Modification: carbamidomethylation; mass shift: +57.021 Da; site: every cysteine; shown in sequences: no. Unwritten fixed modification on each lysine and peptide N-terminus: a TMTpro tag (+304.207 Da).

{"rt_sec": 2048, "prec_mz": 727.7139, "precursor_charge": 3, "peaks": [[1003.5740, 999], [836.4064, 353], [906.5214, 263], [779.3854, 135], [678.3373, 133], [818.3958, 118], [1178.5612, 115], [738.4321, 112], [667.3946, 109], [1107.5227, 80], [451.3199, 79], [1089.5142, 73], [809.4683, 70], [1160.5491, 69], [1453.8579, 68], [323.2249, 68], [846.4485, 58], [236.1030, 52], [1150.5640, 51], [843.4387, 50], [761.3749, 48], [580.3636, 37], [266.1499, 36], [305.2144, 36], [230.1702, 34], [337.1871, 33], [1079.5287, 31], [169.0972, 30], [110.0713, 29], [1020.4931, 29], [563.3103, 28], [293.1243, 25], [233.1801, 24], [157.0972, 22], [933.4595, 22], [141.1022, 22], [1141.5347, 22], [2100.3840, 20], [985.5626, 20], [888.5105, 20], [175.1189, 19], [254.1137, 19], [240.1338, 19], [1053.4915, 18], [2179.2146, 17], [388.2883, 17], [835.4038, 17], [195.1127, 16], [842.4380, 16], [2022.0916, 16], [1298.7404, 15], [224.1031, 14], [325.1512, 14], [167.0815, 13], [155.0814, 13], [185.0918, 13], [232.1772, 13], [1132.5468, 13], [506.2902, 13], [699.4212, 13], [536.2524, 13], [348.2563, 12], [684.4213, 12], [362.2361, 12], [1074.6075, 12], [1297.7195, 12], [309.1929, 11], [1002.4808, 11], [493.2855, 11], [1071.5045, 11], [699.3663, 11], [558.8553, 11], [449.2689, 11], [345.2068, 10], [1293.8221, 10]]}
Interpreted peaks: 1003.5740 is y7, 836.4064 is b7, 906.5214 is y6, 779.3854 is b6, 678.3373 is b5, 818.3958 is b7-18, 1178.5612 is b11, 738.4321 is y4, 667.3946 is y3, 1107.5227 is b10, 451.3199 is y1, 1089.5142 is b10-18, 809.4683 is y5, 1160.5491 is b11-18, 1150.5640 is a11, 761.3749 is b6-18, 580.3636 is y2, 266.1499 is int. APP, 305.2144 is intact tag, 337.1871 is int. APPA, 1079.5287 is a10, 169.0972 is int. AP, 1020.4931 is b9, 563.3103 is b4, 157.0972 is int. PS-28, 933.4595 is b8, 141.1022 is int. AP-28, 985.5626 is y7-18, 888.5105 is y6-18, 240.1338 is int. PAA, 195.1127 is int. PP, 167.0815 is int. PS-18, 155.0814 is int. GP, 185.0918 is int. PS, 506.2902 is b3, 362.2361 is b1, 1074.6075 is y8, 1002.4808 is b9-18, 493.2855 is y7-18^2+, 449.2689 is b2
Sequence: GSGGDTGPSSAPPAASEK
Reliability: secure, 99%
PTMs: only the fixed ones
Theoretical neutral mass: 2180.1206 Da
Mass error: -0.4 ppm
Intensity explained: 81%
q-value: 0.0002
Neutral mass: 2180.120 Da

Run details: Material from Rattus norvegicus was analysed. Recorded for this sample: material: hippocampus; time: aged (70 weeks old at start); tmt mix: ethanol gavage and water gavage rats; fraction: 16. Proteolysis: trypsin. Instrument for these spectra: Q Exactive HF.